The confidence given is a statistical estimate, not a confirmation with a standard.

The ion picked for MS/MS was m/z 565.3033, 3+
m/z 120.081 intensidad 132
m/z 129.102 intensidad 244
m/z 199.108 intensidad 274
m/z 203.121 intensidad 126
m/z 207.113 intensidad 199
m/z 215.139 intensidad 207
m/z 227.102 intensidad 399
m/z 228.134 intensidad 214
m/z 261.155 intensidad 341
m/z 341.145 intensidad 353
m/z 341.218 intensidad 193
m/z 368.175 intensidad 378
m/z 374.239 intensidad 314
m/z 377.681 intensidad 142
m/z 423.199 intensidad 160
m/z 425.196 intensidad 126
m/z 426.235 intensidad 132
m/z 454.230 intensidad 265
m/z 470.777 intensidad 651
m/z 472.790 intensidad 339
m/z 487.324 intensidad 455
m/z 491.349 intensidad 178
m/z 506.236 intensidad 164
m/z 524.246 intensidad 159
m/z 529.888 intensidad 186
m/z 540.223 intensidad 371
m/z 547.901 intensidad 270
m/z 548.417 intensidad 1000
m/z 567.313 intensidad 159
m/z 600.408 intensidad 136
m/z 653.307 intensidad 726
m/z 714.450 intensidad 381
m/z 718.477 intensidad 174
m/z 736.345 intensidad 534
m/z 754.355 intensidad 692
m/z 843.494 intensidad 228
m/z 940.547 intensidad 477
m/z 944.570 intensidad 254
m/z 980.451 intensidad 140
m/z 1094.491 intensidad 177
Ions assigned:
653.307: b6
754.355: b7
470.777: y8^2+
736.345: b7-18
940.547: y8
487.324: y4
227.102: int. PE
714.450: y6
368.175: b3
540.223: b5
341.145: int. PEN
261.155: y2
374.239: y3
199.108: int. TP
454.230: int. PENI
129.102: y1-18
843.494: y7
228.134: int. NI
215.139: int. IT
341.218: int. NII
1094.491: b10
423.199: int. HGN(deam)I
567.313: int. PENII
377.681: b7^2+
980.451: b9
600.408: y5
203.121: a2
425.196: b4
Proposed sequence: MVHGN(deam)ITPENIILNK (confidence 99%)
PTMs: deamidation on N5; Elemental formula: C74H124N20O23S; Matched intensity: 74%; Bonds covered: 11 of 14; Observed mass: 1692.888 Da; Order taken from the database: M1-H3, N14-K15

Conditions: The specimen is from Homo sapiens. Experimental condition: strain: A549; material: cells; treatment: TNF-alpha; extract: FLAG-TNF receptor complex pull-down, in-gel digestion; method: SILAC labelling; fraction: 3. Peptides were produced with trypsin as the protease. Ion dissociation was performed by HCD.